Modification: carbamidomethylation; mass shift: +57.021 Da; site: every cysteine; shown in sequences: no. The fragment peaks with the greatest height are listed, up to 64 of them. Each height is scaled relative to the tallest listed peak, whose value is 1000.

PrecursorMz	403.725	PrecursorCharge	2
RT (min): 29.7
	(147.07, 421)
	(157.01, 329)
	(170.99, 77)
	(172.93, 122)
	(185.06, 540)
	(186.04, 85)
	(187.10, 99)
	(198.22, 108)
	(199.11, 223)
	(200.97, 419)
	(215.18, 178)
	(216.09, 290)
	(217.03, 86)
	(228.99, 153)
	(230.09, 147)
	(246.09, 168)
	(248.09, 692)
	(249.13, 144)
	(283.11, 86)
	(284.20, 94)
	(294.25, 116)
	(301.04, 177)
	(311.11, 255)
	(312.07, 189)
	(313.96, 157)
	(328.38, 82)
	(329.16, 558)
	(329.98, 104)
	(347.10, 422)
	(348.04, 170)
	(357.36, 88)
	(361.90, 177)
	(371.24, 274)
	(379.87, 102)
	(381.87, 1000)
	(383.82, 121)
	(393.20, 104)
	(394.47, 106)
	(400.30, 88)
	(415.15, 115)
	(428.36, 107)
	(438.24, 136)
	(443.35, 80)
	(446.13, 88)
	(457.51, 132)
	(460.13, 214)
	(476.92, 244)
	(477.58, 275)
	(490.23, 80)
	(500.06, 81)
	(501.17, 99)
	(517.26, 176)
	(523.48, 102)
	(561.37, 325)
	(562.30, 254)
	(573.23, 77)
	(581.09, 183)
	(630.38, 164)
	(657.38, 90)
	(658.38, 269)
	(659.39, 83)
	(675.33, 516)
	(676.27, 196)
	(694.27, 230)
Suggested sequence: MNTLVTK
Confidence in the match: near certain
Chemical formula: C34H63N9O11S; Matched intensity: 24%; Backbone bonds with an ion: 5 of 6; Species: Filifactor alocis; Order not fixed by the main ion series: T3-L4
Fragment ions:
  147.07 y1
  228.99 b2-NH3
  246.09 b2
  248.09 y2
  347.10 b3 or y3
  460.13 b4
  561.37 y5
  657.38 y6-H2O
  675.33 y6
  676.27 y6 13C

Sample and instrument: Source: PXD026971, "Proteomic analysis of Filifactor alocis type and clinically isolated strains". The sample is from Filifactor alocis. Sample conditions: material: cells; medium: fastidious anaerobe agar; time: 3 days; extract: tryptic digest (PreOmics iST). The peptides result from digestion with trypsin. MS instrument: Orbitrap Fusion | fragmentation: HCD. Expect fragment mass errors of up to 0.5 m/z.